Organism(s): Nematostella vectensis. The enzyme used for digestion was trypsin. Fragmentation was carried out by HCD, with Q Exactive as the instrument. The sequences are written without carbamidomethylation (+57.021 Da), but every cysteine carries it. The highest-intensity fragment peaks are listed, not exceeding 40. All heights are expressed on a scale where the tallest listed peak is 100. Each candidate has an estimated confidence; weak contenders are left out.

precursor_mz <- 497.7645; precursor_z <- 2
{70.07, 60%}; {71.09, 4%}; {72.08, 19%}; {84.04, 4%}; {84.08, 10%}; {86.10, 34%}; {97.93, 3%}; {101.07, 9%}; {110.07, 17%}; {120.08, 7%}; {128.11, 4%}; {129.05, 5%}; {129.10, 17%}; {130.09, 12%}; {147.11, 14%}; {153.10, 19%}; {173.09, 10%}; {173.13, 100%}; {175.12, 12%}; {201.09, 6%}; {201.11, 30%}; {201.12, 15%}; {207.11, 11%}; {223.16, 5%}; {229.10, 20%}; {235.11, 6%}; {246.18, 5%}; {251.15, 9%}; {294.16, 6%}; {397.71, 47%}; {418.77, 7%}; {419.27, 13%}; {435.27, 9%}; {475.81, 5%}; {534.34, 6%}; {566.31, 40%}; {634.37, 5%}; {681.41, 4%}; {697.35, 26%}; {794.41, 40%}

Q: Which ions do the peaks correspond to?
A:
mz,ion
175.12,y1 +R
435.27,y3 +FI
566.31,y4 +M
697.35,y5 +M
794.41,y6 +P
397.71,y6++
201.12,b2 +TV
173.13,a2
201.11,internal PM-CO
229.10,internal PM
70.07,imm P
72.08,imm V
86.10,imm L/I
120.08,imm F

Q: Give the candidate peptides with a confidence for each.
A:
- TVPMMFIR (confidence 0.99)

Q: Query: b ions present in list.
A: b2.